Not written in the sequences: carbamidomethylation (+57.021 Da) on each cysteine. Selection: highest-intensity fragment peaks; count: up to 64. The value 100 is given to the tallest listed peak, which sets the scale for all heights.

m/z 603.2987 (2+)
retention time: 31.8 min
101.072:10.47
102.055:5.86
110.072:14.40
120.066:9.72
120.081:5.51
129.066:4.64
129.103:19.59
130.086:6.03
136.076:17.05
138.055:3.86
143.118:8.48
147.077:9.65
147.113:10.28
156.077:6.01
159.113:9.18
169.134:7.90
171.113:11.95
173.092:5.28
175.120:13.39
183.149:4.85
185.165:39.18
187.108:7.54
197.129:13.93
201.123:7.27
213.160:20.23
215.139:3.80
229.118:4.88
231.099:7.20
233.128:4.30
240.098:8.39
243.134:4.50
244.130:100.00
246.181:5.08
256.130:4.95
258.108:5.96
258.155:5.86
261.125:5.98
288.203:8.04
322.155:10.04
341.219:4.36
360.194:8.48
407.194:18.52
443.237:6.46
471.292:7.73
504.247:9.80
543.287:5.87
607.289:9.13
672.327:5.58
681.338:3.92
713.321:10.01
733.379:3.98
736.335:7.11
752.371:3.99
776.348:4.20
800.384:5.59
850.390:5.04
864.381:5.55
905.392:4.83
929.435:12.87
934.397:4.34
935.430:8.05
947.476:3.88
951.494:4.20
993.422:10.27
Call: IVEQEGLDM[Oxidation]R (confidence 99%)
Mods: oxidation on M9; Precursor error: +5.9 ppm; Order not fixed by the main ion series: I1-V2, G6-D8
Peak labels: 175.12 y1, 322.16 y2, 607.29 y5, 736.34 y6, 864.38 y7, 993.42 y8, 213.16 b2, 258.16 y2-CH4SO, 543.29 y5-CH4SO, 929.44 y8-CH4SO, 752.37 b7-NH3, 185.17 a2, 101.07 immonium Q, 102.06 immonium E

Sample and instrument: Protease used: trypsin. Which instrument and fragmentation? Q Exactive and HCD.